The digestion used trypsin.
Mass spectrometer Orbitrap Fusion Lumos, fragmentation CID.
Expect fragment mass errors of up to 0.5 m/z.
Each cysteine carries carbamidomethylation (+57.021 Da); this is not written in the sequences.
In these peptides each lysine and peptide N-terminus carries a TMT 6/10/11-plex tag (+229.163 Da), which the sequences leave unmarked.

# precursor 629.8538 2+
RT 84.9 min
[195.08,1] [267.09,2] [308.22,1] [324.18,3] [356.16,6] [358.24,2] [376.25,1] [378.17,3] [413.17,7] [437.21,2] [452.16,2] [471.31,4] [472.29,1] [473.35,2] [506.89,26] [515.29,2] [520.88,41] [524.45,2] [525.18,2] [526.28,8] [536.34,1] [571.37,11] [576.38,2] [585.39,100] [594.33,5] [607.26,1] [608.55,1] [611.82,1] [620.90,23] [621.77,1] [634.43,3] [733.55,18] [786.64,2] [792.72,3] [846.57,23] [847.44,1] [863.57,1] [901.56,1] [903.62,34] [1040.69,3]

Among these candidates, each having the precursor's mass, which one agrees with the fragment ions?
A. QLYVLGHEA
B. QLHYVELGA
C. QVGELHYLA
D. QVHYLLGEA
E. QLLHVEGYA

A - QLYVLGHEA. Looking at matched b and y ions, we get 13 for A, 5 for B, 4 for C, 6 for D and 4 for E.

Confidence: secure
Assigned peaks: 585.39 [b8^2] | 520.88 [b7^2] | 903.62 [b6] | 620.90 [precursor-H2O^2] | 846.57 [b5] | 733.55 [b4] | 526.28 [y5] | 413.17 [y4] | 356.16 [y3] | 471.31 [b2] | 634.43 [b3] | 1040.69 [b7] | 358.24 [b1] | 472.29 [b2 13C] | 847.44 [b5 13C]